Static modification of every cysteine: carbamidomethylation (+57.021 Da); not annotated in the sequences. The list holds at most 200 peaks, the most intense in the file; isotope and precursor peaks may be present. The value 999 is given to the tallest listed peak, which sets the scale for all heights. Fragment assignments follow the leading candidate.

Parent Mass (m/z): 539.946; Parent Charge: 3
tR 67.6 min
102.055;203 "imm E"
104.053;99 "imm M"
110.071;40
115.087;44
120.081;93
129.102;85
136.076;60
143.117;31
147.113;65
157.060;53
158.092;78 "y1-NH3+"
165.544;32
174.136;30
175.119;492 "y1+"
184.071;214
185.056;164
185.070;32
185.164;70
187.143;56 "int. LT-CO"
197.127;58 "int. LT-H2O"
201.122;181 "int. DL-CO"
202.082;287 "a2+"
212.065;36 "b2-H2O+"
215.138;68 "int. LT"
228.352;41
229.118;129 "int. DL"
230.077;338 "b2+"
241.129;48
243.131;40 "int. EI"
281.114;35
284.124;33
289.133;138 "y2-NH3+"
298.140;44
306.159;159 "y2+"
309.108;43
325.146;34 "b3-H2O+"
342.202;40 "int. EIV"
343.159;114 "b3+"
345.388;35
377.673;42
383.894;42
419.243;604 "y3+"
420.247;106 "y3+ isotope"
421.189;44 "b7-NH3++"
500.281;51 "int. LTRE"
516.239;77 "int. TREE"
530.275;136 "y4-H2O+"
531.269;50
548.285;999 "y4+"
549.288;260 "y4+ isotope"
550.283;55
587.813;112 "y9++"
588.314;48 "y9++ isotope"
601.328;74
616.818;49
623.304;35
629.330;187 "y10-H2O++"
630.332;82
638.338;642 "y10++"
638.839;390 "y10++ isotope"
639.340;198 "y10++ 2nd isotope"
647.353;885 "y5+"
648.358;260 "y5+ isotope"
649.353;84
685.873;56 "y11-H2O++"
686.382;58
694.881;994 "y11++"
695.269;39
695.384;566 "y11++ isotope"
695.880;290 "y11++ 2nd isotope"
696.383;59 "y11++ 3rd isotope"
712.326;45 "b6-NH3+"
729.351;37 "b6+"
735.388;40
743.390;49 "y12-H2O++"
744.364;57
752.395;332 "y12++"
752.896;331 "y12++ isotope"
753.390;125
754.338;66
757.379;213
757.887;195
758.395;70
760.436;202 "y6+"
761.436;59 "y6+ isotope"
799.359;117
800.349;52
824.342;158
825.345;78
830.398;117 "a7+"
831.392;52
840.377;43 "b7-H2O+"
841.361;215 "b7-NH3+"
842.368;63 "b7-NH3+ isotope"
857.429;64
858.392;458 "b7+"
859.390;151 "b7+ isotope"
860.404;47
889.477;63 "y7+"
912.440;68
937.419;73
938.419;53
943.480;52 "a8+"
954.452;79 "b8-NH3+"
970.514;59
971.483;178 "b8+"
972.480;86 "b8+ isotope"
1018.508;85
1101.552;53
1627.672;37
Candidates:
  NDLTREEIVELMR: 0.99
Molecular formula: C67H116N20O24S | Monoisotopic mass: 1616.8192 Da | Matched intensity: 77% | Backbone bonds with an ion: 11 of 12 | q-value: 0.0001 | Protein: Caspase-3 (CASP3, P42574) | Order not fixed by the main ion series: R5-E6

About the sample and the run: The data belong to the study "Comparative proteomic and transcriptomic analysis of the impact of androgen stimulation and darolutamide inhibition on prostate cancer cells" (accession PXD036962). The material is from Homo sapiens. Sample details: strain: VCaP; material: prostate cancer cell line. Proteolytic enzyme: trypsin. Acquired on Q Exactive Plus with HCD.